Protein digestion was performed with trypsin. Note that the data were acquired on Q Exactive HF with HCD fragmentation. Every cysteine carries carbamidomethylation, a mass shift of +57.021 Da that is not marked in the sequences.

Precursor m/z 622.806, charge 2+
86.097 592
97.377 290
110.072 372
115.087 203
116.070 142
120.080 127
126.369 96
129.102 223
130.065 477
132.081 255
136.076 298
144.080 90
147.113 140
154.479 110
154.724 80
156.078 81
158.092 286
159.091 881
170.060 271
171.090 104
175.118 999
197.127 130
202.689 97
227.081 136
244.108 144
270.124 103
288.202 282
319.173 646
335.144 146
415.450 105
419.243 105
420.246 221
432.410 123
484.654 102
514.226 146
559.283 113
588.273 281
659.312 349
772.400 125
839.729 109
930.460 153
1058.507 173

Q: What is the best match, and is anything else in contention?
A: {"WGAGTLAGPDGSR": "99%"}

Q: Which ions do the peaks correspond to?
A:
y1: 175.118
imm. W: 159.091
y3: 319.173
imm. L/I: 86.097
y7: 659.312
y1-NH3: 158.092
y6: 588.273
y12: 1058.507
y10: 930.460
y5-NH3: 514.226
b2: 244.108
y8: 772.400

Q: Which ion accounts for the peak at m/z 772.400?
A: The peak at m/z 772.400 comes from y8, that is, the last 8 residues (LAGPDGSR), charge 1+.

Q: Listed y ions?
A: y1, y3, y6, y7, y8, y10 and y12.

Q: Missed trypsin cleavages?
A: Count: 0.

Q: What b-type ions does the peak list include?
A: b2.